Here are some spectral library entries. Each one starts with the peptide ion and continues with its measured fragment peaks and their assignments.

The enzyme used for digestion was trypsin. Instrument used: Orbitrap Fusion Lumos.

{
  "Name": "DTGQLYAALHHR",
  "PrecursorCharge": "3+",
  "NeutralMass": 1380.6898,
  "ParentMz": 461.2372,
  "MZ": [101.071, 110.071, 111.055, 126.055, 129.066, 136.075, 141.066, 144.065, 153.066, 157.097, 159.076, 169.060, 171.076, 175.119, 186.087, 189.087, 197.128, 199.071, 207.112, 212.066, 214.155, 217.081, 225.122, 235.107, 249.159, 254.150, 256.093, 273.116, 275.126, 277.155, 287.134, 291.130, 299.170, 306.144, 312.178, 348.192, 378.199, 384.152, 388.189, 399.210, 417.213, 419.227, 439.901, 440.229, 449.236, 459.223, 530.273, 545.798, 552.941, 562.319, 565.795, 616.336, 633.357, 687.368, 704.394, 780.381, 850.427, 867.456, 980.539, 1090.577, 1091.577, 1148.597, 1165.618, 1412.687],
  "intensity": [4, 7, 2, 10, 8, 21, 2, 46, 3, 4, 3, 13, 7, 19, 34, 49, 4, 12, 6, 3, 2, 19, 5, 5, 11, 4, 5, 3, 3, 5, 3, 3, 11, 4, 22, 3, 2, 3, 2, 2, 4, 3, 2, 2, 35, 3, 2, 3, 2, 23, 2, 2, 52, 2, 91, 4, 2, 100, 47, 3, 17, 8, 18, 4],
  "label": ["imm. Q", "imm. H", "", "", "", "imm. Y", "internal-TG-H2O", "", "", "", "internal-TG", "", "", "y1", "internal-GQ", "a2", "", "b2-H2O", "internal-YA-CO", "", "", "b2", "y3++", "internal-YA", "internal-LY-CO", "", "b3-H2O", "", "internal-HH", "internal-LY", "internal-TGQ", "", "internal-GQL", "internal-YAA", "y2", "internal-LYA", "", "b4-H2O", "", "", "", "internal-LYAA", "", "", "y3", "", "", "", "", "y4", "", "y5-NH3", "y5", "y6-NH3", "y6", "", "y7-NH3", "y7", "y8", "", "y9-NH3", "y10-NH3", "y10", ""]
}
Reliability: 0.99

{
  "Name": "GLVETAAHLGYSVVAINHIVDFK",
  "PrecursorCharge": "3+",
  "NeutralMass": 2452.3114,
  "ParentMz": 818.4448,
  "MZ": [110.071, 120.081, 129.102, 130.086, 136.075, 143.117, 147.113, 171.112, 201.123, 209.103, 223.156, 225.159, 229.118, 233.128, 247.111, 251.149, 252.108, 261.124, 270.180, 294.181, 365.192, 409.208, 494.274, 508.276, 510.229, 549.312, 579.292, 582.309, 591.303, 621.363, 623.315, 648.380, 693.393, 758.418, 763.412, 779.407, 855.441, 871.453, 871.482, 872.465, 892.492, 949.502, 985.540, 1011.495, 1028.561, 1056.580, 1057.570, 1080.567, 1083.563, 1112.568, 1129.555, 1155.652, 1181.595, 1199.600, 1269.659, 1280.656, 1298.672, 1341.746, 1364.752, 1397.736, 1468.758, 1561.839, 1563.806, 1811.976],
  "intensity": [32, 17, 27, 14, 14, 55, 27, 35, 9, 9, 13, 13, 13, 14, 26, 24, 13, 9, 24, 100, 14, 21, 17, 28, 11, 11, 13, 11, 10, 17, 11, 11, 10, 26, 15, 26, 9, 17, 16, 46, 34, 18, 30, 16, 11, 49, 32, 9, 12, 19, 10, 33, 33, 25, 14, 13, 27, 9, 50, 9, 9, 17, 11, 24],
  "label": ["imm. H", "imm. F", "y1-H2O", "y1-NH3", "imm. Y", "a2", "y1", "b2", "internal-VE-CO", "internal-AH", "internal-HL-CO", "", "internal-VE", "", "", "internal-HL", "internal-NH", "", "b3", "y2", "internal-INH", "y3", "", "y4", "", "", "", "", "b12-H2O++", "y5", "", "", "", "y6", "", "b8", "y7-NH3", "", "", "y7", "b9", "b10", "y8", "", "", "y9", "", "b21++", "y20-H2O++", "b11", "", "y10", "b12-H2O", "b12", "", "b13-H2O", "b13", "y12", "", "b14", "b15", "y14", "", "y16"]
}
Reliability: 0.99